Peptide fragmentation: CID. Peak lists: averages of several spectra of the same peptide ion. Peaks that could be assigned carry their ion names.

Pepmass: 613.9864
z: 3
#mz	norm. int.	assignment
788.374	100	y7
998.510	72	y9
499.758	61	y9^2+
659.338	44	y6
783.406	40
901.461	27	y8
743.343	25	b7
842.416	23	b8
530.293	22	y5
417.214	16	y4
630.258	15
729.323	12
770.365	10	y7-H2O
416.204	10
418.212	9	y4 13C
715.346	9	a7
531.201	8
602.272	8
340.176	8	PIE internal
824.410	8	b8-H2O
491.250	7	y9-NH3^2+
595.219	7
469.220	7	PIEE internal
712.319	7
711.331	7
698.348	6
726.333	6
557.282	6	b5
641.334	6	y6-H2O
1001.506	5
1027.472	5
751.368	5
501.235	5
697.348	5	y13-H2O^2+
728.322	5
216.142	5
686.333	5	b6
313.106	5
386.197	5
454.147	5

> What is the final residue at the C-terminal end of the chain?
Residue: arginine (R).

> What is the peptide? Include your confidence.
VISEQEGVPIEELNAGR
ID confidence: secure, 99%
Other contenders: nothing close

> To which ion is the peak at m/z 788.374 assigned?
The peak at m/z 788.374 is assigned to y7, which represents the last 7 residues (EELNAGR), charge 1+.

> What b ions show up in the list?
b5, b6, b7 and b8.

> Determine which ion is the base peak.
You are looking at y7 at m/z 788.374, which corresponds to the last 7 residues (EELNAGR), charge 1+.